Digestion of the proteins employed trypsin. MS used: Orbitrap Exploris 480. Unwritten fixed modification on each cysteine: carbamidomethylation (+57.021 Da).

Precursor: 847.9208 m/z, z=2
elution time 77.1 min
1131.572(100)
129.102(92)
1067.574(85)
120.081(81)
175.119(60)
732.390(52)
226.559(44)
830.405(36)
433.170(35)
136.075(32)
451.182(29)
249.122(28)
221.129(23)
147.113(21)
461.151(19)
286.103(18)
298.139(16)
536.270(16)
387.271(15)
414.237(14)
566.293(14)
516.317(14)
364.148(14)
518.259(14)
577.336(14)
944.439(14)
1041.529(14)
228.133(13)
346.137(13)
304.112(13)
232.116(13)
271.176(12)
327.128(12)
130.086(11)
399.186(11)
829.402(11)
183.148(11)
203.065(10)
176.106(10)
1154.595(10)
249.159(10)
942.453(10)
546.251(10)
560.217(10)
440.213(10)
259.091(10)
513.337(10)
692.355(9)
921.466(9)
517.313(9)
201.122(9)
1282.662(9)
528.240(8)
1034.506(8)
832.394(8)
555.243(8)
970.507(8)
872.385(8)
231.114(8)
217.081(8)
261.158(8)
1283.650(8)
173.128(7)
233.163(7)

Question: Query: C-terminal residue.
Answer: Lysine, written K.

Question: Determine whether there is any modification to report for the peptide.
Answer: Yes, the following: oxidation on M12.

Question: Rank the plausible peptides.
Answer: FTDSLPNDIDGM(ox)ILK
Assignment confidence: confident, 99%

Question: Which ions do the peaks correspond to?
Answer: {"147.113": "y1", "577.336": "y5", "692.355": "y6", "1034.506": "y9", "1131.572": "y10", "566.293": "y10^2+", "249.122": "b2", "364.148": "b3", "451.182": "b4", "129.102": "y1-H2O", "130.086": "y1-NH3", "513.337": "y5-CH4SO", "1067.574": "y10-CH4SO", "231.114": "b2-H2O", "346.137": "b3-H2O", "433.170": "b4-H2O", "546.251": "b5-H2O", "872.385": "b8-H2O", "221.129": "a2", "286.103": "TDS-H2O internal", "304.112": "TDS internal", "327.128": "PND internal", "440.213": "LPND internal", "555.243": "PNDID internal", "120.081": "immonium F"}

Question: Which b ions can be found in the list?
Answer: b2, b3 and b4.